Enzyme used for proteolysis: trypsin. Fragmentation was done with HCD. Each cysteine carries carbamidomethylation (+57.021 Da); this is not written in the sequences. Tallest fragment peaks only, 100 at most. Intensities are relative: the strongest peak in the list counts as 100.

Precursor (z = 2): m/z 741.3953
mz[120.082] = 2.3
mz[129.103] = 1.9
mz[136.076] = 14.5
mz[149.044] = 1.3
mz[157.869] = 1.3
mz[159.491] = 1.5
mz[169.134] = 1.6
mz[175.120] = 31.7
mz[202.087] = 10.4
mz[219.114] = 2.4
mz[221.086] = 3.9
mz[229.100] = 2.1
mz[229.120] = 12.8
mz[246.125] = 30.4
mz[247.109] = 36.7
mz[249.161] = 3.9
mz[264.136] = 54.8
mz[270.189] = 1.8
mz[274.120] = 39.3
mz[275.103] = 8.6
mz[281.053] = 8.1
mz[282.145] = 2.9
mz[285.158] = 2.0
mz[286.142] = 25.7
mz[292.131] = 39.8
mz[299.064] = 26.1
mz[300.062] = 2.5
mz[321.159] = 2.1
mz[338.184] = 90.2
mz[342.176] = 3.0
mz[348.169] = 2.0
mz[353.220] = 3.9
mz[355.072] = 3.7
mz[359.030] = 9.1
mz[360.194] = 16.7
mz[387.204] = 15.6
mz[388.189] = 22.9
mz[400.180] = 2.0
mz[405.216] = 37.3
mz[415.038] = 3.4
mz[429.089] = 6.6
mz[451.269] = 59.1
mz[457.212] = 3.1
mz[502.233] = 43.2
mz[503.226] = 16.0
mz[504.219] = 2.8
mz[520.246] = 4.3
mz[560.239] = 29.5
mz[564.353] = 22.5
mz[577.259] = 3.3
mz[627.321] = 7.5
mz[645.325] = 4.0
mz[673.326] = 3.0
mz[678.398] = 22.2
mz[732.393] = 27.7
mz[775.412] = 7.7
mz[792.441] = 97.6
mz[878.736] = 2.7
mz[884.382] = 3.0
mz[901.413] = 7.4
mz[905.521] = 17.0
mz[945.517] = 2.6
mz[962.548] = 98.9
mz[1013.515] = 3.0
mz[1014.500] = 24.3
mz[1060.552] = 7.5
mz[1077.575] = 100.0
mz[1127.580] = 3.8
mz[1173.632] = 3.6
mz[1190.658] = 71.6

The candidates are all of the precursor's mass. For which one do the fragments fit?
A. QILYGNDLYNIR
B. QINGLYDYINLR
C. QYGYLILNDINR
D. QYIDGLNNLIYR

Best fit: D
For the b and y ions, the match counts are 2 for A, 2 for B, 3 for C and 13 for D.

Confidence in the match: near certain
Marked peaks:
m/z 136.08: immonium Y
m/z 175.12: y1
m/z 229.12: ID internal
m/z 264.14: a2
m/z 274.12: b2-H2O
m/z 275.10: b2-NH3
m/z 285.16: GLN internal
m/z 286.14: IDG internal
m/z 292.13: b2
m/z 321.16: y2-NH3
m/z 338.18: y2
m/z 342.18: LNN internal
m/z 387.20: b3-H2O
m/z 388.19: b3-NH3
m/z 405.22: b3
m/z 451.27: y3
m/z 502.23: b4-H2O
m/z 520.25: b4
m/z 560.24: b5-NH3
m/z 564.35: y4
m/z 673.33: b6-NH3
m/z 678.40: y5
m/z 732.39: precursor-H2O 2+
m/z 775.41: y6-NH3
m/z 792.44: y6
m/z 901.41: b8-NH3
m/z 905.52: y7
m/z 945.52: y8-NH3
m/z 962.55: y8
m/z 1013.52: b9-H2O
m/z 1014.50: b9-NH3
m/z 1060.55: y9-NH3
m/z 1077.58: y9
m/z 1127.58: b10-NH3
m/z 1173.63: y10-NH3
m/z 1190.66: y10